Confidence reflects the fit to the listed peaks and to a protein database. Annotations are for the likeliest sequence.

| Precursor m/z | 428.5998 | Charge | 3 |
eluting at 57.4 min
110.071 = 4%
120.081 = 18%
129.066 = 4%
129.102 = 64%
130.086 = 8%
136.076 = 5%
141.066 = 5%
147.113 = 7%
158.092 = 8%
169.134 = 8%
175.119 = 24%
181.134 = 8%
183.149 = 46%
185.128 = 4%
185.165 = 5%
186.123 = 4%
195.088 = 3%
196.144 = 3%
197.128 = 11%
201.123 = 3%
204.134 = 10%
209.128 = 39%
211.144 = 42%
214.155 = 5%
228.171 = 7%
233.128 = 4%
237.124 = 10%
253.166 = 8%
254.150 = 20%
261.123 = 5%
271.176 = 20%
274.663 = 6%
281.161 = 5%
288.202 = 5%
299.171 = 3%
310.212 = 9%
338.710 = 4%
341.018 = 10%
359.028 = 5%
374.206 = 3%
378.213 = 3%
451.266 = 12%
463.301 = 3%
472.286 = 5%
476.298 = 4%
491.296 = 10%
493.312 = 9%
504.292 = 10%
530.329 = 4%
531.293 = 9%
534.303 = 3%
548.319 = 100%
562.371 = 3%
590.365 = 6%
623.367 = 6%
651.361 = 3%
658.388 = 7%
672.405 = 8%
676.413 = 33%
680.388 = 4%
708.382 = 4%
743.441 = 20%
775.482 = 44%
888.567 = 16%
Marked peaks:
immonium Y 136.076
a2+ 158.092
y1+ 175.119
internal LP-CO 183.149
internal LP 211.144
internal VK 228.171
internal PY-CO 233.128
internal PY 261.123
a3+ 271.176
y4++ 274.663
b3-H2O+ 281.161
y2+ 288.202
b3+ 299.171
internal PLV 310.212
y5++ 338.710
internal PYL 374.206
b4-H2O+ 378.213
y3+ 451.266
b5-H2O+ 491.296
y8++ 493.312
y4-NH3+ 531.293
y4+ 548.319
b6-H2O+ 590.365
y5+ 676.413
y6+ 775.482
y7+ 888.567
Candidate: GQLPLVKPYLR [very likely, 95%]
Chemical formula: C61H102N16O14
Monoisotopic mass: 1282.7761 Da
Matched intensity: 56%
Organism: Homo sapiens
Neutral mass: 1282.778 Da
Order not fixed by the main ion series: G1-L3

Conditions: This sample is of Homo sapiens origin. Conditions of this sample: clinical group: histologically normal; time: adult; material: frontal cortex; extract: SDS-PAGE gel protein fractionation; method: gel fractionation, LTQ Orbitrap Elite; fraction: 04. Note that fragmentation was by HCD.